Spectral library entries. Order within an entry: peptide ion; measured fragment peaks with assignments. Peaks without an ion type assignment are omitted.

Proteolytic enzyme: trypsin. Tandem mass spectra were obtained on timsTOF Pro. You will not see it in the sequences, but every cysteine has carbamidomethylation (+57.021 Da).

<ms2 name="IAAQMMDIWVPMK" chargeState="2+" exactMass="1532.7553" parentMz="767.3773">
<peak_mz>238.152 256.163 375.201 384.227 402.178 436.223 474.273 515.257 631.293 639.798 660.347 666.300 761.314 773.432 888.453 1150.535 1159.553</peak_mz>
<h>10 11 100 8 14 9 30 36 14 20 14 11 12 16 41 54 11</h>
<label>"b3-H2O" "b3" "y3" "b4" "int AAQM" "y7-NH3^2" "y4" "b5" "y10-NH3^2" "y10^2" "y5" "y11-H2O^2" "b7" "y6" "y7" "y9" "b10"</label>
</ms2>
Reliability: very high, 99%

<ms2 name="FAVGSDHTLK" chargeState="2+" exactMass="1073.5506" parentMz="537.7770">
<peak_mz>219.109 352.192 370.184 375.206 428.726 455.741 480.286 498.295 613.320 700.351 739.363 740.355 757.377 797.353 838.421 856.445 909.479 927.499</peak_mz>
<h>5 3 5 4 15 7 13 31 15 21 11 4 100 6 3 58 7 8</h>
<label>"b2" "int HTL" "y7-H2O^2" "b4" "y8^2" "y9-NH3^2" "y4-H2O" "y4" "y5" "y6" "y7-H2O" "y7-NH3" "y7" "b8-H2O" "y8-H2O" "y8" "y9-H2O" "y9"</label>
</ms2>
Reliability: very high, 99%

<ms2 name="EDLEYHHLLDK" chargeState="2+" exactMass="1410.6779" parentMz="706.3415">
<peak_mz>245.072 358.153 375.228 487.196 488.303 584.308 607.343 624.283 625.362 641.816 697.330 697.838 762.424 787.311 906.367 908.448 924.377 925.477 1036.522 1037.465 1054.515</peak_mz>
<h>9 21 10 27 11 32 19 17 32 8 42 100 28 21 22 8 11 32 8 16 18</h>
<label>"b2" "b3" "y3" "b4" "y4" "y9^2" "y5-H2O" "b10-H2O^2" "y5" "y10^2" "p-H2O^2" "p-NH3^2" "y6" "b6" "b7-H2O" "y7-NH3" "b7" "y7" "y8-H2O" "b8" "y8"</label>
</ms2>
Reliability: very high, 99%

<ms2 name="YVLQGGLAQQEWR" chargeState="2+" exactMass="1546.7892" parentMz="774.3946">
<peak_mz>235.140 242.149 263.136 361.193 376.217 490.233 504.275 577.783 586.787 601.271 601.290 618.294 618.322 634.325 643.326 746.350 802.440 817.387 930.494 987.495 1044.514 1155.544 1172.576 1285.652 1286.661</peak_mz>
<h>15 8 21 22 10 23 25 24 37 8 9 57 12 14 68 86 12 100 9 40 98 9 49 20 22</h>
<label>"a2" "int LQ" "b2" "y2" "b3" "y3" "b4" "y10-H2O^2" "y10^2" "y4-NH3" "b6-NH3" "y4" "b6" "y11-H2O^2" "y11^2" "y5" "b8" "y6" "b9" "y8" "y9" "y10-NH3" "y10" "y11" "y11 M+1"</label>
</ms2>
Reliability: very high, 99%

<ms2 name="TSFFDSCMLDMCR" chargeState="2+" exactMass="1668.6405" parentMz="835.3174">
<peak_mz>318.143 336.153 564.184 581.209 598.241 741.281 741.781 784.804 825.339 985.376 1054.376 1072.411 1187.415</peak_mz>
<h>17 31 12 100 13 30 40 23 19 16 12 21 12</h>
<label>"b3-H2O" "b3" "y4-NH3" "y4" "b5" "y11^2" "y11^2 M+1" "y12^2" "y6" "y7" "y8-H2O" "y8" "y9"</label>
</ms2>
Reliability: very high, 99%